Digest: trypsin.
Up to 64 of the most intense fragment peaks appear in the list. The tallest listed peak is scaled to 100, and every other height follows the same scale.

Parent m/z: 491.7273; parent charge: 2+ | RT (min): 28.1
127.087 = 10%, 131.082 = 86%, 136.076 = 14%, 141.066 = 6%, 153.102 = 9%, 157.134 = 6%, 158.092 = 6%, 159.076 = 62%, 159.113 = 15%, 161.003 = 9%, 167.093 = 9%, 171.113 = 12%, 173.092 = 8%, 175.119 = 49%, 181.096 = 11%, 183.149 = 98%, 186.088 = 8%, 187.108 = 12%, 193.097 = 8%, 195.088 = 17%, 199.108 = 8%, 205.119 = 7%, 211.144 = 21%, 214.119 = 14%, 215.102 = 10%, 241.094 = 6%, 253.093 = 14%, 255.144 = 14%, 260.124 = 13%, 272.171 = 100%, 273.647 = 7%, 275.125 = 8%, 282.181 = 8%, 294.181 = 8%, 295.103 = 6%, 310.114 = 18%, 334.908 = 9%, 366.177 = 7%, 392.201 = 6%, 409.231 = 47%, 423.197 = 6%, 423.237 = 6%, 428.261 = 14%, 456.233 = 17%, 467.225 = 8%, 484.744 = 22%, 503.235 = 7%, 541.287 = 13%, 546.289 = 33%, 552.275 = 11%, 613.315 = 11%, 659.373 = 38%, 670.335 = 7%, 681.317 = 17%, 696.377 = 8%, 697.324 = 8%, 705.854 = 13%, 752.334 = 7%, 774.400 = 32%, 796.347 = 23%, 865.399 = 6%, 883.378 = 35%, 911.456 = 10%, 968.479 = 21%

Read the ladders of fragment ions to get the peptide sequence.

The neutral mass of the precursor (m/z 491.7273, 2+) is 981.440 Da.

The y series goes from the C-terminus, and its starting value is water plus a proton (19.018):
y1 175.119: +156.101 = R
y3 423.237: +248.118 = a gap (could be F + T, in either order)
y4 552.275: +129.038 = E
y5 681.317: +129.042 = E
y6 796.347: +115.030 = D
y7 883.378: +87.031 = S
Last y -> MH+ (whole peptide): 99.07 = V

Reading, N- to C-terminus: VSDEE[248.118 Da]R (unresolved stretches are given as masses).

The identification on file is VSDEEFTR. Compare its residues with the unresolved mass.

Gap 248.118 -> FT (248.116)
Peptide mass: 981.440 Da (calculated).

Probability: 0.99
What each peak is: 175.119 [y1] | 423.237 [y3] | 552.275 [y4] | 681.317 [y5] | 796.347 [y6] | 883.378 [y7] | 187.108 [b2] | 158.092 [y1-NH3] | 159.113 [a2]